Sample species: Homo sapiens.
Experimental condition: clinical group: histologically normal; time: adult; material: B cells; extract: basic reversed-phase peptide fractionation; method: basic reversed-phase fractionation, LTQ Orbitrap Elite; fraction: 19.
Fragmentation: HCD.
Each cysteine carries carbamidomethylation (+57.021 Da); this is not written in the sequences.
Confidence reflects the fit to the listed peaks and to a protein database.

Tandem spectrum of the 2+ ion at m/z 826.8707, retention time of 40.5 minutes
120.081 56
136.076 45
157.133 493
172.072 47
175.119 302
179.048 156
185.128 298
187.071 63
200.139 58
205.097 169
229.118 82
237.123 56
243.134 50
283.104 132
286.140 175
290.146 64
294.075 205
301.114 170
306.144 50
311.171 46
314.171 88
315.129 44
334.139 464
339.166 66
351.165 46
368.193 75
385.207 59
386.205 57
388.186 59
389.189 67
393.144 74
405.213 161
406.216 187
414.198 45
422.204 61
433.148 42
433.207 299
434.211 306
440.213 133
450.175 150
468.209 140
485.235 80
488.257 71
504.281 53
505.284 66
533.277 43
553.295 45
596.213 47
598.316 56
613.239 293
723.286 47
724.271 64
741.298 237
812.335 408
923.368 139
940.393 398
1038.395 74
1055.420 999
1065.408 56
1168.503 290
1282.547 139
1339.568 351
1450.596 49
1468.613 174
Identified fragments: 175.12 (y1 +R), 290.15 (y2 +D), 450.18 (y3 +C), 613.24 (y4 +Y), 741.30 (y5 +Q), 812.34 (y6 +A), 940.39 (y7 +Q), 1055.42 (y8 +D), 1168.50 (y9 +I), 1282.55 (y10 +N), 1339.57 (y11 +G), 1468.61 (y12 +E), 185.13 (b2 +AL), 314.17 (b3 +E), 485.24 (b5 +GN), 598.32 (b6 +I), 433.15 (y3-NH3), 596.21 (y4-NH3), 723.29 (y5-H2O), 724.27 (y5-NH3), 923.37 (y7-NH3), 1038.40 (y8-NH3), 1450.60 (y12-H2O), 468.21 (b5-NH3), 157.13 (a2), 172.07 (internal GN), 187.07 (internal EG), 229.12 (internal ID), 243.13 (internal LE), 283.10 (internal EGN-H2O), 301.11 (internal EGN), 315.13 (internal DQA), 414.20 (internal LEGN), 136.08 (Y immonium)
Rank 1: ALEGNIDQAQYCDR [very high, 99%]
Modifications: only the fixed ones
Monoisotopic mass: 1651.7260 Da
Mass error: +0.5 ppm
Matched intensity: 64%
Bond coverage: 12 of 13
Residues whose order the peaks leave open: A1-L2